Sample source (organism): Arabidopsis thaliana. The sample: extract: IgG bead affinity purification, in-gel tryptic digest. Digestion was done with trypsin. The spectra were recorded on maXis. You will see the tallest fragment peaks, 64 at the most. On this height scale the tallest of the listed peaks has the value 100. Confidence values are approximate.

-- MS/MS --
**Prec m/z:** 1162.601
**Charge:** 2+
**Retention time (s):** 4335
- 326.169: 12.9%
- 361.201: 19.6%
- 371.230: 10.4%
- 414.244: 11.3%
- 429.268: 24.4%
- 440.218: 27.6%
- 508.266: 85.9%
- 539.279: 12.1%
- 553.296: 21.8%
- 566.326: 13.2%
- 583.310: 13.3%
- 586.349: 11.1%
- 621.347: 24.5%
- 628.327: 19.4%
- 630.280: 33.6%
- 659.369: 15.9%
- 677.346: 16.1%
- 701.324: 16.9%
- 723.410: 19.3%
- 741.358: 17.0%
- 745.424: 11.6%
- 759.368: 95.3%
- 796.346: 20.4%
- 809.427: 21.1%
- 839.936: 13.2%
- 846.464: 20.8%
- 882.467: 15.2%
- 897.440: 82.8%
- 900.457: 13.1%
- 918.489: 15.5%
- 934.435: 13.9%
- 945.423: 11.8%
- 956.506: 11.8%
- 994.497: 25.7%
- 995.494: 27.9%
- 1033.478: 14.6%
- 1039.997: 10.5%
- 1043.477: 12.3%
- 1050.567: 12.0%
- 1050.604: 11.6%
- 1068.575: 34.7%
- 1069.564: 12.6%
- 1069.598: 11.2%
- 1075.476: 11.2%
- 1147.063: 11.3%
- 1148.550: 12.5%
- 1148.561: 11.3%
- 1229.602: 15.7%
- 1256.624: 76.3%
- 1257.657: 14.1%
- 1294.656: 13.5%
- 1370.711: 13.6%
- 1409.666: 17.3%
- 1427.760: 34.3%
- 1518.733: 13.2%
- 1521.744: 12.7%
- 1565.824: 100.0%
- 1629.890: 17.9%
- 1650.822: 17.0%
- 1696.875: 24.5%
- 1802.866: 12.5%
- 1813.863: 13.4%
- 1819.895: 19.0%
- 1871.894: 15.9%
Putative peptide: EGAVSALMPVLPYVPVAPDAGDR (fairly high, 90%)
Molecular formula: C104H166N26O32S
Measured neutral mass: 2323.187 Da
Identified fragments:
1565.824  y15
759.368  b8
897.440  y9
1256.624  y12
1068.575  b11
1427.760  b14
630.280  y6
1696.875  y16
628.327  b7
741.358  b8-18
701.324  y7
839.936  y16-18^2
1069.564  y21^2
1050.567  b11-18
371.230  internal-VSAL